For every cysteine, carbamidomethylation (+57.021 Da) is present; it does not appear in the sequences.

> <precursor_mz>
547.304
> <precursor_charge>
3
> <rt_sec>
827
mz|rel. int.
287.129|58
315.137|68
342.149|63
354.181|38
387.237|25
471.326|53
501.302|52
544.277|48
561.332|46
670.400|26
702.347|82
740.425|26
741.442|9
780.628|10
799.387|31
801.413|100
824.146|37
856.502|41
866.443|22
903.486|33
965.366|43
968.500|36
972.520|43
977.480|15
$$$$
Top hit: KQSAESAVVAAPEKPK (prob. 0.90)
Modified residues: none
Molecular formula: C71H122N20O24
Matched intensity: 31%
Bonds covered: 5 of 15
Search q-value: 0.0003
Source protein: Fjo17 (fjo17, Q8KRP1)
Position in protein: 336-351
Precursor neutral mass: 1638.890 Da
Order taken from the database: K1-E5, S6-A7, A10-P12, E13-K16
Fragment ions:
* 501.302 = y4
* 740.425 = y7 +AAP
* 544.277 = b5
* 702.347 = b7 +SA
* 801.413 = b8 +V

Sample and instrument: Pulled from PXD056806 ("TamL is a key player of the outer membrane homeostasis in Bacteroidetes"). The biological source of the sample is Flavobacterium johnsoniae. Conditions of this sample: medium: CYE medium. The protease used was trypsin. Acquired on timsTOF Pro.